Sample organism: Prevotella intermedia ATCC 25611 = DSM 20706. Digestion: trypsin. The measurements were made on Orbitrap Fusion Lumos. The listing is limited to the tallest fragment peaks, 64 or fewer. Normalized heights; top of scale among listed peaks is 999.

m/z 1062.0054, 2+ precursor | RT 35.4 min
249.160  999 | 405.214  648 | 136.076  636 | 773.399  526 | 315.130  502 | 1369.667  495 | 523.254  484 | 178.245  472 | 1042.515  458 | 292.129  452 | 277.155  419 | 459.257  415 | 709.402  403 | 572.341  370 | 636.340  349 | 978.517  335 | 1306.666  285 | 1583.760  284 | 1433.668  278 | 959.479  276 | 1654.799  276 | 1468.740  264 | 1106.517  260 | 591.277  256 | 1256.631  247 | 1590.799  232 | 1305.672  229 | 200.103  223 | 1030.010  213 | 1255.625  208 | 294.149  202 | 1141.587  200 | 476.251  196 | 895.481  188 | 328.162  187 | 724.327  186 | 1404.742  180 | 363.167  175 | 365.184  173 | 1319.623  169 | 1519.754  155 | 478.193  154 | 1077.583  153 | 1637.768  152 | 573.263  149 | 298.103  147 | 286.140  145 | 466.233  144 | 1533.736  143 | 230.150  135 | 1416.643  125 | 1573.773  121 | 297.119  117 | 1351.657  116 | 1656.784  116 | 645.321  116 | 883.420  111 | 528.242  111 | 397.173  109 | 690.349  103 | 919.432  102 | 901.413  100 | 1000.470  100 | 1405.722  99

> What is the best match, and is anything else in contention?
LYQADVNNVM(ox)WHLGTAM(ox)K - 0.99

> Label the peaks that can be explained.
249.160 → a2
405.214 → b3
136.076 → Y immonium
773.399 → y7
315.130 → int(QAD)
1369.667 → y12-CH4SO
523.254 → y5
1042.515 → y9-CH4SO
292.129 → int(YQ)
277.155 → b2
459.257 → y5-CH4SO
709.402 → y7-CH4SO
572.341 → y6-CH4SO
636.340 → y6
1583.760 → y14-CH4SO
1433.668 → y12
959.479 → y8
1654.799 → y15-CH4SO
1468.740 → y13-CH4SO
1106.517 → y9
591.277 → b5
1256.631 → y11-CH4SO M+1
200.103 → int(QA)
1030.010 → parent-CH4SO++
1255.625 → y11-CH4SO
294.149 → y2
1141.587 → y10-CH4SO
476.251 → b4
895.481 → y8-CH4SO
328.162 → int(VNN)
363.167 → int(YQA)
365.184 → y3
1319.623 → y11
478.193 → int(YQAD)
573.263 → b5-H2O
286.140 → int(ADV)
466.233 → y4
230.150 → y2-CH4SO
1416.643 → y12-NH3
690.349 → b6
901.413 → b8-NH3
1000.470 → b9-NH3